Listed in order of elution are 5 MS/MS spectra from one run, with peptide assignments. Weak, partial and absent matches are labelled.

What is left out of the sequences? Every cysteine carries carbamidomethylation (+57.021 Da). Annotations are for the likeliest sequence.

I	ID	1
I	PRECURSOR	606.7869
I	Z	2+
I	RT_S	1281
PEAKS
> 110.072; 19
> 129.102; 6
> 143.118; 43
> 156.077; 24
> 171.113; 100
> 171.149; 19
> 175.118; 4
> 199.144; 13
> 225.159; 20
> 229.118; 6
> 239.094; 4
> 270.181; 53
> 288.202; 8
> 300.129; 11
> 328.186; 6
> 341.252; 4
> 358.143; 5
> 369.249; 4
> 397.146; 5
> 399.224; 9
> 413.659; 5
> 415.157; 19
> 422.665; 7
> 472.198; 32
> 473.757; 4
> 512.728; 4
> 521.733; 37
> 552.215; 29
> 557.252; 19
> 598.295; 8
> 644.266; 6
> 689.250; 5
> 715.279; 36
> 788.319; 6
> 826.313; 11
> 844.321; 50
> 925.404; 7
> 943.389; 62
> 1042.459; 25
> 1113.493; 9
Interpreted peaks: y1 at 156.077, y3 at 300.129, y4 at 415.157, y5 at 552.215, y6 at 715.279, y6++ at 358.143, y7 at 844.321, y7++ at 422.665, y8 at 943.389, y8++ at 472.198, y9 at 1042.459, y9++ at 521.733, y10 at 1113.493, y10++ at 557.252, b2 at 171.113, b3 at 270.181, b4 at 369.249, y4-H2O at 397.146, y7-H2O at 826.313, y7-H2O++ at 413.659, y9-H2O++ at 512.728, a2 at 143.118, a4 at 341.252, internal VV-CO at 171.149, internal VV at 199.144, internal VE at 229.118, internal VVE at 328.186, internal AVVE at 399.224, imm H at 110.072
Suggested sequence: VAVVEYHDGSH, probability 99%

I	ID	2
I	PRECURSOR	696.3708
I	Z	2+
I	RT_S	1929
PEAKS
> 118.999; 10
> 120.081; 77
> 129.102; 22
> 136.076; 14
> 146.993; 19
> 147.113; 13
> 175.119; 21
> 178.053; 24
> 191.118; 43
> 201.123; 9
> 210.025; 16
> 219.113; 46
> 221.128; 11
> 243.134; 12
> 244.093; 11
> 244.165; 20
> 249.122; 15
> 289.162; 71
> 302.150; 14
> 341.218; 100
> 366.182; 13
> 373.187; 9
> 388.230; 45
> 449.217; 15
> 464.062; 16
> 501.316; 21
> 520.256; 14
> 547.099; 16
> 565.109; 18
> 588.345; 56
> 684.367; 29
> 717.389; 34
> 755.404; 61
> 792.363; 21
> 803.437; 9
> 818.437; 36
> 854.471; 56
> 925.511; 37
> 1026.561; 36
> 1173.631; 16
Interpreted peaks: y1 at 147.113, y2 at 244.165, y3 at 341.218, y6 at 684.367, y7 at 755.404, y8 at 854.471, y9 at 925.511, y10 at 1026.561, y11 at 1173.631, b2 at 219.113, b3 at 366.182, y1-H2O at 129.102, b4-H2O at 449.217, b5-H2O at 520.256, a2 at 191.118, internal FT-CO at 221.128, internal FT at 249.122, imm F at 120.081
Suggested sequence: AFFTAVATNQPPK, probability 99%

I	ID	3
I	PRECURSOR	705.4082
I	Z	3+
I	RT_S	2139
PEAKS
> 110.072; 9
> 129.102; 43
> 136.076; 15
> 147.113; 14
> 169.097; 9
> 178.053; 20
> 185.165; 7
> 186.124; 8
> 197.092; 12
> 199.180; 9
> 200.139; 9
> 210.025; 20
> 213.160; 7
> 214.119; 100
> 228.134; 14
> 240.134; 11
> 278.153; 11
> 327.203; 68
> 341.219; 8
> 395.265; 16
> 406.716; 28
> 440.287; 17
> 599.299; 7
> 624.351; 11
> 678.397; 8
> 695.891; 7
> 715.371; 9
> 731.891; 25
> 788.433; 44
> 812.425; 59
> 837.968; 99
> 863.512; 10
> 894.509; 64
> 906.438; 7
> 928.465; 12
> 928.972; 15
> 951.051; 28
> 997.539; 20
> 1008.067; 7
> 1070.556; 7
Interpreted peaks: y6 at 715.371, y7 at 812.425, y7++ at 406.716, y9 at 997.539, y11++ at 624.351, y13++ at 731.891, y14++ at 788.433, y15++ at 837.968, y16++ at 894.509, y17++ at 951.051, y18++ at 1008.067, b2 at 214.119, b3 at 327.203, b4 at 440.287, b2-NH3 at 197.092, a2 at 186.124, internal IV-CO at 185.165, internal NL-CO at 200.139, internal IV at 213.160, internal NL at 228.134, internal NLI at 341.219, imm H at 110.072
Suggested sequence: VNLIVLSQHLGKPPEVTNR, probability 99%

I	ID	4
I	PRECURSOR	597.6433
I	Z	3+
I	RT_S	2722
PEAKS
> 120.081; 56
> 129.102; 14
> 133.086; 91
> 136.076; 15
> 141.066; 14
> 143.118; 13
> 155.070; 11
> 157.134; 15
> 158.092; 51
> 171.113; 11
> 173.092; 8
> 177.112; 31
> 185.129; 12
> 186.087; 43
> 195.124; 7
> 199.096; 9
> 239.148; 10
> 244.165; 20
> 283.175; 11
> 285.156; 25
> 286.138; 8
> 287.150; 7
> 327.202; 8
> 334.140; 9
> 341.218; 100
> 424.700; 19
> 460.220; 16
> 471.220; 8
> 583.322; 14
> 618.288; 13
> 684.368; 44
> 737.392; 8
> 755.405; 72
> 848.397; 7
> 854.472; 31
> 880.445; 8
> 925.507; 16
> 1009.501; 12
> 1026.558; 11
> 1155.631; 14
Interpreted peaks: y2 at 244.165, y3 at 341.218, y3++ at 171.113, y5 at 583.322, y6 at 684.368, y7 at 755.405, y8 at 854.472, y9 at 925.507, y10 at 1026.558, b2 at 186.087, b3 at 285.156, b5 at 471.220, b6 at 618.288, y1-H2O at 129.102, y7-H2O at 737.392, b8-H2O at 848.397, a2 at 158.092, internal TA at 173.092, internal AVD at 286.138, internal DAF at 334.140, imm F at 120.081
Suggested sequence: NAVDAFFTAVATNQPPK, probability 99%

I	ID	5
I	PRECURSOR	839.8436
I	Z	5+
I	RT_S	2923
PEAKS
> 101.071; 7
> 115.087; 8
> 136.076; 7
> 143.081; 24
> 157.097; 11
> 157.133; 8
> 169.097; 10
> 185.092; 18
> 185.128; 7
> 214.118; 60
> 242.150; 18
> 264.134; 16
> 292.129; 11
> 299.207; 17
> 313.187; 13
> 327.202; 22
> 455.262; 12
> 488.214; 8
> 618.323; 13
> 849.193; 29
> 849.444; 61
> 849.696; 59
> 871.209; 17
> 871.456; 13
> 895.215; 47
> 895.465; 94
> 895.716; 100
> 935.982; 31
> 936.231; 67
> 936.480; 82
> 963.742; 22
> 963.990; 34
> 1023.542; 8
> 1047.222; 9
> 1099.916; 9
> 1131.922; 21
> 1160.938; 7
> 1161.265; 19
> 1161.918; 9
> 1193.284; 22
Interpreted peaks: y31+++ at 1131.922, y32+++ at 1160.938, y33+++ at 1193.284, b2 at 143.081, b3 at 214.118, b4 at 327.202, b5 at 455.262, b6 at 618.323, a2 at 115.087, a4 at 299.207, imm Q at 101.071, imm Y at 136.076, y32+++ 13C at 1161.265
Suggested sequence: AAALQYPSPSAAQDMVERVKELGHSTQQFRRVLGQLAAA, probability 60%

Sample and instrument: The sample was sourced from Homo sapiens. Conditions of this sample: strain: HUVEC; material: endothelial cell lysate immunoprecipitate; treatment: VEGF; time: 60 min; method: nanoLC-MS/MS Q Exactive, label-free DDA. Which fragmentation method? HCD.